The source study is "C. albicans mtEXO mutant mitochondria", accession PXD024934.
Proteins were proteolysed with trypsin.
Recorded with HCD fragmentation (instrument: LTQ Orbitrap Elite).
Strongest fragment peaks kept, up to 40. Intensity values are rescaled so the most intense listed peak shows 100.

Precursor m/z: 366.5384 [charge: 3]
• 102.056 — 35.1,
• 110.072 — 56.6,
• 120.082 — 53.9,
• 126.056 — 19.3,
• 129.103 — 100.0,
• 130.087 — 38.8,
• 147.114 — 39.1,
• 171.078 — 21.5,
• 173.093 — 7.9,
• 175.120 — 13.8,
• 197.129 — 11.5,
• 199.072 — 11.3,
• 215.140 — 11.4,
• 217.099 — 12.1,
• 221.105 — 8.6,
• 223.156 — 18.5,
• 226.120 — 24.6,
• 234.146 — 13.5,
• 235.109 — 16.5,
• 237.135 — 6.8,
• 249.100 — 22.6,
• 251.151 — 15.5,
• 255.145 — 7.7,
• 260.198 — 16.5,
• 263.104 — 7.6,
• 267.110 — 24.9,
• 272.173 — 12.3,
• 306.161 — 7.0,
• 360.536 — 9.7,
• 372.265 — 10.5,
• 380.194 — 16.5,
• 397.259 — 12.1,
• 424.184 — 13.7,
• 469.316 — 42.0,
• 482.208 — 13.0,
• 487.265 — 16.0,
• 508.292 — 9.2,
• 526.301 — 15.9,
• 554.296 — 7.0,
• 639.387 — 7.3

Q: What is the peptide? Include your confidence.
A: ESNKIEHIK
Confidence in the match: 0.99

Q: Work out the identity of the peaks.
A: y1 (147.114) | y2 (260.198) | y3 (397.259) | y4 (526.301) | y5 (639.387) | y1-H2O (129.103) | y1-NH3 (130.087) | y4-H2O (508.292) | b2-H2O (199.072) | b5-H2O (554.296) | a1 (102.056) | p-H2O³⁺ (360.536) | int(IEH) (380.194) | imm(H) (110.072)

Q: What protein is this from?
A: Slk19p (KER1, Q5ADT0), residues 53 to 61.

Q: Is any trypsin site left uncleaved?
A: 1, after K4.